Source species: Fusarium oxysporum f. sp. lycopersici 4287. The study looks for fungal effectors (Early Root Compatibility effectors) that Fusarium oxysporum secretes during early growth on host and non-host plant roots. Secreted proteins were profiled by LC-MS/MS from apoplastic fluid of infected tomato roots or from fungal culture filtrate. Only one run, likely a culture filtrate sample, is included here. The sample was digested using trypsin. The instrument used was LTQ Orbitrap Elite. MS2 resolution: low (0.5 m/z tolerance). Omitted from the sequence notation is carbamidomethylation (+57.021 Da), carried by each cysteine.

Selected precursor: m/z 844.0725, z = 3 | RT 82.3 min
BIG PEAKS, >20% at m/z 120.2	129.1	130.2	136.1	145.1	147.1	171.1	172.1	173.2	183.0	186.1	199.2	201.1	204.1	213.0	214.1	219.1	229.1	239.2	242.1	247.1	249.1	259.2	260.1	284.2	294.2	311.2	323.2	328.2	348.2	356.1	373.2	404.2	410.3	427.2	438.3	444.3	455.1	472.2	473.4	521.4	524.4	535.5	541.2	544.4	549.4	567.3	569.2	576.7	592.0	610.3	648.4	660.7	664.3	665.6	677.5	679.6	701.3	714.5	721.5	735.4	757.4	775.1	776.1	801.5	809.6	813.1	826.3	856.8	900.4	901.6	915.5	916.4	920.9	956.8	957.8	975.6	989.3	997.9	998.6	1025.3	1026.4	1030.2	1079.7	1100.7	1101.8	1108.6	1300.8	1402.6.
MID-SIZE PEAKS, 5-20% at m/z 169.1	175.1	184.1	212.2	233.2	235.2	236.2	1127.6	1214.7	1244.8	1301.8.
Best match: SGNNVM(ox)AEYFTSLGKNHELQFK, 0.99
Modified residues: oxidation on M6; Theoretical neutral mass: 2529.1958 Da; Error: -0.1 ppm; Matched intensity: 32%; Cleavages seen: 16 of 21; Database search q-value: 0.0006; Organism: Fusarium oxysporum; Measured neutral mass: 2529.196 Da; Order not fixed by the main ion series: S1-G2, E8-Y9, S12-L13, G14-K15, L19-Q20
What each peak is: imm F 120.2, y1-H2O 129.1, imm Y 136.1, b2 145.1, y1 147.1, b3-NH3 242.1, b3 259.2, y2 294.2, b4 373.2, b5 472.2, y4 535.5, y5 664.3, y12^2+ 701.3, y13^2+ 775.1, y6 801.5, y7 915.5, y7 iso1 916.4, y15^2+ 920.9, y16^2+ 956.8, b18^2+ 998.6, y17^2+ 1030.2, y18^2+ 1079.7, y9 1100.7, y9 iso1 1101.8, y19-H2O^2+ 1127.6, y11 1300.8, y11 iso1 1301.8